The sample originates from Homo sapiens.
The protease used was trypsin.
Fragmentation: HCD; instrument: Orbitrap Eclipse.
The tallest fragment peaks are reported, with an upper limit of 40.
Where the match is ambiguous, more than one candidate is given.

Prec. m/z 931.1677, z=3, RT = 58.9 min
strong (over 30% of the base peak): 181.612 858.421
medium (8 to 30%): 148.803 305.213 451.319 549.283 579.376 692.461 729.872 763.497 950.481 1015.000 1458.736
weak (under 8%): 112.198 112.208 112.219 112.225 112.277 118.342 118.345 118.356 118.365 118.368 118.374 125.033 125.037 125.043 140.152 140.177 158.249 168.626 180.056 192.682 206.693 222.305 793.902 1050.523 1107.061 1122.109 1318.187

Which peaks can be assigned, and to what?
451.32 -> y_1, 579.38 -> y_2, 692.46 -> y_3, 763.50 -> y_4, 1122.11 -> y_17²⁺, 549.28 -> b_2, 1458.74 -> b_10, 729.87 -> b_10²⁺, 793.90 -> b_11²⁺, 858.42 -> b_12²⁺, 950.48 -> b_14²⁺, 1015.00 -> b_15²⁺, 1050.52 -> b_16²⁺, 1107.06 -> b_17²⁺, 305.21 -> tag ion

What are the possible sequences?
#1 (tmtpro)-EDVRPEEIADQELAEALQK(tmtpro) - 99%

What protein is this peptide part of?
Protein DDI1 homolog 2 (DDI2, Q5TDH0), residues 371 to 389.

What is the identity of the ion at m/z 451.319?
At m/z 451.319: y_1, corresponding to the last residue (K), charge 1+.

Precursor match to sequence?
Against the calculated m/z of 931.1705, the error is -3.0 ppm.

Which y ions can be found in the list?
y1, y2, y3, y4 and y17.